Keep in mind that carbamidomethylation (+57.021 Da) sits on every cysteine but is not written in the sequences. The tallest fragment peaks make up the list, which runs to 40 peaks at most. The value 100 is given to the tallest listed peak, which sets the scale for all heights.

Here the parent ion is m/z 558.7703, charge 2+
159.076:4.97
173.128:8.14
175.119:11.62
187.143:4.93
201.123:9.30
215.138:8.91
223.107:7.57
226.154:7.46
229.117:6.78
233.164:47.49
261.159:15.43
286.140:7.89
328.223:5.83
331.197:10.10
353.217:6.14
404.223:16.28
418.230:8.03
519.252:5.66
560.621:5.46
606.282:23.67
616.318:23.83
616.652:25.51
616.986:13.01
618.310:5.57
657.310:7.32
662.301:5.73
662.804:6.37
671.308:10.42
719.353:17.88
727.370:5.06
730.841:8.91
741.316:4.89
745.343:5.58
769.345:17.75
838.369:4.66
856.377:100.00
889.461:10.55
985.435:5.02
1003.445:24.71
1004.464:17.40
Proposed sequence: IFSYSDTQR (high)
Modified residues: none; Cleavages seen: 7 of 8; Neutral mass: 1115.526 Da
Labelled peaks: 175.119 y1, 233.164 a2, 261.159 b2, 404.223 y3, 519.252 y4, 606.282 y5, 769.345 y6, 838.369 y7-H2O, 856.377 y7, 985.435 y8-H2O, 1003.445 y8

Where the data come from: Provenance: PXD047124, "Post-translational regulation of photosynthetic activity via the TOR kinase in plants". Biological source: Nicotiana benthamiana. Conditions of this sample: material: leaf; treatment: vehicle (DMSO). Peptides were generated by digestion with trypsin. Instrument: Q Exactive (fragmentation by HCD).